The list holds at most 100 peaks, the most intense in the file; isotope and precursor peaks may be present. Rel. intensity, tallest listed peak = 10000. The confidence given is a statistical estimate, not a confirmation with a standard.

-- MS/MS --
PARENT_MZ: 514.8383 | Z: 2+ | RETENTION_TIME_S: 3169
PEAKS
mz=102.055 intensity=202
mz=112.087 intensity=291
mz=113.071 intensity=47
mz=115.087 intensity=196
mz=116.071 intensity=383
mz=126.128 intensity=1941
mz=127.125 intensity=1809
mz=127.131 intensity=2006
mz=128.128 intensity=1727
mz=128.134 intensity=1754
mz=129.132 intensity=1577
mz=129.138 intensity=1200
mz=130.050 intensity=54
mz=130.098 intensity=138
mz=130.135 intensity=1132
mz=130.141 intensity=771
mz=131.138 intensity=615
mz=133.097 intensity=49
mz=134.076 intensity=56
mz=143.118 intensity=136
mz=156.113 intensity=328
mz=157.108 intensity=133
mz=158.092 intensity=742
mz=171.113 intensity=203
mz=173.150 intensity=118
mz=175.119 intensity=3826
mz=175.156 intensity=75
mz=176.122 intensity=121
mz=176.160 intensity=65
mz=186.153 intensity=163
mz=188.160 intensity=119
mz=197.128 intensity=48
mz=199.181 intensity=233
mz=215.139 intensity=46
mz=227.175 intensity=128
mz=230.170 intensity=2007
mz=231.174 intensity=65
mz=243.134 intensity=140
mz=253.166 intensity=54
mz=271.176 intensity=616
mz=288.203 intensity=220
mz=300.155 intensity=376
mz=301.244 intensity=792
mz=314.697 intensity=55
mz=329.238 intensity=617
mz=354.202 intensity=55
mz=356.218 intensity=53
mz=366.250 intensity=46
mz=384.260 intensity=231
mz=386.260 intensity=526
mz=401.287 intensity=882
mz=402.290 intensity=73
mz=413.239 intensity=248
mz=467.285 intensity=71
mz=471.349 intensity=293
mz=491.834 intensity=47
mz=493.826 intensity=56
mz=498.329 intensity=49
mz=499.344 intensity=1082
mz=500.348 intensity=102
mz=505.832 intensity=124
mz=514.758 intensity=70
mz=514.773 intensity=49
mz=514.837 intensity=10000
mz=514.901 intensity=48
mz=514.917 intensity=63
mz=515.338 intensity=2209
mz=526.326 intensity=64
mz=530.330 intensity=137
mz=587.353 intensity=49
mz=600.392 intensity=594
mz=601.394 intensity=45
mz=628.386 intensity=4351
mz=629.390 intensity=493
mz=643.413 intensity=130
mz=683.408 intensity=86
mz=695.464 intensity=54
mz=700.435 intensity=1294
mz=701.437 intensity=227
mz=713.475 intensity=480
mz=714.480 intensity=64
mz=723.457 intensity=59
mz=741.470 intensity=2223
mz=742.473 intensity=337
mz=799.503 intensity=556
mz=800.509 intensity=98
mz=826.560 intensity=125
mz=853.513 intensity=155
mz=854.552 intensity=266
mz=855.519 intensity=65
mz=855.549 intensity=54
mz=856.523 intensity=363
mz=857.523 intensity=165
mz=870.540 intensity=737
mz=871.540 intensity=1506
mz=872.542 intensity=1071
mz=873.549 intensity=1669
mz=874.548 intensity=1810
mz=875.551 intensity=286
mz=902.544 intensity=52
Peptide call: [+229.1629]-VGLELLR
Reliability: secure, 99%
Mods: a TMT 6/10/11-plex tag on the N-terminus; Molecular formula: C44[13C]4H86N11[15N]O12; Error: +2.7 ppm; Intensity explained: 82%; Protein: Stabilin 1 (Stab1, D3ZWH1); Organism: Rattus norvegicus
Labelled peaks:
mz,ion
102.055,imm E
112.087,imm R-17
126.128,reporter ion
127.125,reporter ion
127.131,reporter ion
128.128,reporter ion
128.134,reporter ion
129.132,reporter ion
129.138,reporter ion
130.135,reporter ion
130.141,reporter ion
131.138,reporter ion
143.118,int(GL-28)
157.108,y1-18
158.092,y1-17
171.113,int(GL)
175.119,y1
176.122,y1 isotope
199.181,int(LL-28)
215.139,int(LE-28)
227.175,int(LL)
230.170,whole tag
231.174,whole tag isotope
243.134,int(LE)
271.176,y2-17
288.203,y2
300.155,int(GLE)
301.244,a1
329.238,b1
356.218,int(LEL)
384.260,y3-17
386.260,b2
401.287,y3
402.290,y3 isotope
413.239,int(GLEL)
471.349,a3
499.344,b3
500.348,b3 isotope
505.832,precursor-18(2+)
514.837,precursor(2+)
515.338,precursor(2+) isotope
530.330,y4
600.392,a4
601.394,a4 isotope
628.386,b4
629.390,b4 isotope
643.413,y5
683.408,y6-17
700.435,y6
701.437,y6 isotope
713.475,a5
714.480,a5 isotope
723.457,b5-18
741.470,b5
742.473,b5 isotope
826.560,a6
854.552,b6
855.549,b6 isotope

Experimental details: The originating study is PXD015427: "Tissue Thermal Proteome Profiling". In terms of species, the sample is from Rattus norvegicus. For digestion, trypsin was used. The peptide ions were fragmented by HCD; the mass spectrometer was Q Exactive.